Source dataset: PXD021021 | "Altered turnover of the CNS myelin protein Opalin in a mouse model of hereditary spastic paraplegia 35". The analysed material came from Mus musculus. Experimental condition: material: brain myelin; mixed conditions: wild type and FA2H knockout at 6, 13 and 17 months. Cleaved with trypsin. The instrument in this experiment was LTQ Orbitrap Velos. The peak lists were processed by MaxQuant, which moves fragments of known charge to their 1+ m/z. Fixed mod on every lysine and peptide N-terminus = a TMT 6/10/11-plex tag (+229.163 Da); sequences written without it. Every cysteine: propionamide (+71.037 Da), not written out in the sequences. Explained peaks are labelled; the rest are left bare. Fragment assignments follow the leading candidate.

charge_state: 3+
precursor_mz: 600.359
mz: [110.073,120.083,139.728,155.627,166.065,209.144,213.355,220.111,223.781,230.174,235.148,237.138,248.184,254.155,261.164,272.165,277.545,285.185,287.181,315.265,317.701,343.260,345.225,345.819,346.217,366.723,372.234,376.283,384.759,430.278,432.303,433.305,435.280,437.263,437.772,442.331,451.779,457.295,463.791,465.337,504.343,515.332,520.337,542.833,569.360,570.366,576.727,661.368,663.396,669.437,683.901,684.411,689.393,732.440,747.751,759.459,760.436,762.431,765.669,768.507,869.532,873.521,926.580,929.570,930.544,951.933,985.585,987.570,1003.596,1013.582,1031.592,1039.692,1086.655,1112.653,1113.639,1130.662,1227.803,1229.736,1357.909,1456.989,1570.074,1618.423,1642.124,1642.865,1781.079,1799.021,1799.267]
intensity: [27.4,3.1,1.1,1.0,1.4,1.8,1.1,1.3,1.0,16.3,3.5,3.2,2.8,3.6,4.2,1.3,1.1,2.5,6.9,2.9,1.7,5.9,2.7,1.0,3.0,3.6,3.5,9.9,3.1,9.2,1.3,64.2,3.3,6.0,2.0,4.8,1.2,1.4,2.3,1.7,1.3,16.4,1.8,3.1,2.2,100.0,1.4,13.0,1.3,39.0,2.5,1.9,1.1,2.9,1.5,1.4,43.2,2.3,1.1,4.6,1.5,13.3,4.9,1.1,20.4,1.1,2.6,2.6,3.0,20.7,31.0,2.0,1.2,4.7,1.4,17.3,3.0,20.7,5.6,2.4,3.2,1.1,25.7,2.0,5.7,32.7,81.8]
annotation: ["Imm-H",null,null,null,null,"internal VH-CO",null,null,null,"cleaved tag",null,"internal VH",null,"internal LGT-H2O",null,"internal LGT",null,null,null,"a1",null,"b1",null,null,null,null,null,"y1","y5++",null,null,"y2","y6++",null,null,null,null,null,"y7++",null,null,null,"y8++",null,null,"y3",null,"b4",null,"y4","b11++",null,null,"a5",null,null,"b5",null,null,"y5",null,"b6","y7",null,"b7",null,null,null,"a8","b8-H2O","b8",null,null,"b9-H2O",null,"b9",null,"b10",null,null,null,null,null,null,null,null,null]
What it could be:
- LCSGVLGTVVHGK | 99%
Modifications: only the fixed ones | Matched intensity: 63% | Bonds covered: 10 of 12 | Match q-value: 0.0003 | From protein: Mitochondrial carrier homolog 2 (Mtch2, Q791V5) | Residues: 78-90